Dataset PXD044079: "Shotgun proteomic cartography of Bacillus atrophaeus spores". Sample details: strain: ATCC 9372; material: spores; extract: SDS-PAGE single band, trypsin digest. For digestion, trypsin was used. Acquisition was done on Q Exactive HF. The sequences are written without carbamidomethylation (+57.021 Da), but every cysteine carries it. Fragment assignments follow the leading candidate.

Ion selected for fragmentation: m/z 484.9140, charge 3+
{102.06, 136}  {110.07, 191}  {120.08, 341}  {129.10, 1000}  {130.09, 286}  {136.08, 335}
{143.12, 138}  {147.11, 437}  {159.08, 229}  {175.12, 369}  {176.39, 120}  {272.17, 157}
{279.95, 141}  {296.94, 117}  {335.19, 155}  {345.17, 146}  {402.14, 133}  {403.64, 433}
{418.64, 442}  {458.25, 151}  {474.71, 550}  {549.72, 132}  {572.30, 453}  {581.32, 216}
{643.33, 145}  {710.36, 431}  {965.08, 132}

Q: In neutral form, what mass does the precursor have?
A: 1451.720 Da, from (m/z − 1.00728) × 3.

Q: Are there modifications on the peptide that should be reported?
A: No reportable modification.

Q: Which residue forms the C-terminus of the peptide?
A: Lysine, i.e. K.

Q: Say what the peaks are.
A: 147.11 y1, 335.19 y3, 345.17 b3, 458.25 b4, 572.30 b5, 643.33 b6, 129.10 y1-H2O, 130.09 y1-NH3, 102.06 immonium E, 120.08 immonium F

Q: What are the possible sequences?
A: RMGLNAAEQFTSK (near certain)

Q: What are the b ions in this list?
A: b3, b4, b5 and b6.

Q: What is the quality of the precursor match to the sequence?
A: Calculated m/z 484.9136 implies an error of +0.7 ppm.